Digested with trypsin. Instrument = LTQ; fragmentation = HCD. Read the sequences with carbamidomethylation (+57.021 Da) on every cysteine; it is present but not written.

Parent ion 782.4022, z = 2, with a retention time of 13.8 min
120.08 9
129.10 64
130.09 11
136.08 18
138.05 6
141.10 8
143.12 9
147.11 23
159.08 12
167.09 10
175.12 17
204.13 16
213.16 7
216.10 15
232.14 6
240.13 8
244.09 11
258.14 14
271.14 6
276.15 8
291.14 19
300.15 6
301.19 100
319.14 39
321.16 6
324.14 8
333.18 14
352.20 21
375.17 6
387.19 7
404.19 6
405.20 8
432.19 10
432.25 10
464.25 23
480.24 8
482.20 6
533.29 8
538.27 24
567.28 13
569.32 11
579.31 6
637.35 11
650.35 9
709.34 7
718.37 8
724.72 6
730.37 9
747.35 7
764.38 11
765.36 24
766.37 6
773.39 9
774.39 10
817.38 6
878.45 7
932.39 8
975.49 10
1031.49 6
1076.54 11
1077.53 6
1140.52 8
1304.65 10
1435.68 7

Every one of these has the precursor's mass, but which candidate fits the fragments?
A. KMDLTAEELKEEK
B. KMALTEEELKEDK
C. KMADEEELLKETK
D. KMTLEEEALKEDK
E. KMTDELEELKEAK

A, peptide KMDLTAEELKEEK.

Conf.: very high
Identified fragments:
mz,ion
129.10,y_1-18
130.09,y_1-17
147.11,y_1
258.14,y_2-18
276.15,y_2
375.17,b_3
387.19,y_3-18
405.20,y_3
533.29,y_4
709.34,b_12(2+)
773.39,precursor-18(2+)
975.49,y_8
1031.49,b_9
1076.54,y_9
1304.65,y_11
1435.68,y_12